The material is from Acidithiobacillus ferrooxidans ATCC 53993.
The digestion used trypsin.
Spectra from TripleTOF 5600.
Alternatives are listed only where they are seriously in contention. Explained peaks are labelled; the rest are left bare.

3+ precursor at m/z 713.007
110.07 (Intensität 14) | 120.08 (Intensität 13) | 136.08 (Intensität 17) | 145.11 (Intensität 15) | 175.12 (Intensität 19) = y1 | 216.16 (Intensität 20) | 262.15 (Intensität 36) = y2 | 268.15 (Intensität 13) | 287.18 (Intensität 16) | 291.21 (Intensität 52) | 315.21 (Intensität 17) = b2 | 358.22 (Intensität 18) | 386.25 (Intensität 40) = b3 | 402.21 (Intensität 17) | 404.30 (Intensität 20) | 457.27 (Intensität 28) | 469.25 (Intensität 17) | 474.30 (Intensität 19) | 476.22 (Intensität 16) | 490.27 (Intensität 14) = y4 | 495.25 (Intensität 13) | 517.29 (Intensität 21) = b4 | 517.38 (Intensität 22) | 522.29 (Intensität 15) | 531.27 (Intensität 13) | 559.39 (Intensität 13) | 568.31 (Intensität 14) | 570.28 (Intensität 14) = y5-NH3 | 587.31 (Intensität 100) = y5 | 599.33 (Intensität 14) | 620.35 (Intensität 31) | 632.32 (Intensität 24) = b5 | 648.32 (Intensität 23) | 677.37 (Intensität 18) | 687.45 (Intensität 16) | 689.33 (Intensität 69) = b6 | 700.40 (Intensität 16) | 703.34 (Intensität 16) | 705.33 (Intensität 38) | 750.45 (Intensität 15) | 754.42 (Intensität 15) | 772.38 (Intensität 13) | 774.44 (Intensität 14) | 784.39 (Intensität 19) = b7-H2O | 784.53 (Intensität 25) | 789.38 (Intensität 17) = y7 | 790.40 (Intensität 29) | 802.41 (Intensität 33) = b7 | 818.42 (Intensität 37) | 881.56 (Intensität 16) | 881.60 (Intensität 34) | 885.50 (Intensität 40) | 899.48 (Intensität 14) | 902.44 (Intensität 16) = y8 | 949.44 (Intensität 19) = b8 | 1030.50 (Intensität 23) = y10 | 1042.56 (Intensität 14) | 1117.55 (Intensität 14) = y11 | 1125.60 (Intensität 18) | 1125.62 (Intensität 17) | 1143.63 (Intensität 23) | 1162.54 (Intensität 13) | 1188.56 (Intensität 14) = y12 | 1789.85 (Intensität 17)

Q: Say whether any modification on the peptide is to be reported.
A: Yes, this peptide carries an iTRAQ 4-plex tag on the N-terminus and oxidation on M8.

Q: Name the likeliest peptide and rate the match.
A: [iTRAQ4plex]-AVAMDGLM[Oxidation]ASGALSDPLDSR (confidence 0.98)

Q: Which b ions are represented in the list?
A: b2, b3, b4, b5, b6, b7 and b8.

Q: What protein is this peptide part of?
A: PspA/IM30 family protein (DN052_15695, A0A2W1KBP1), residues 184 to 203.

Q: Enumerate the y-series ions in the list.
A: y1, y2, y4, y5, y7, y8, y10, y11 and y12.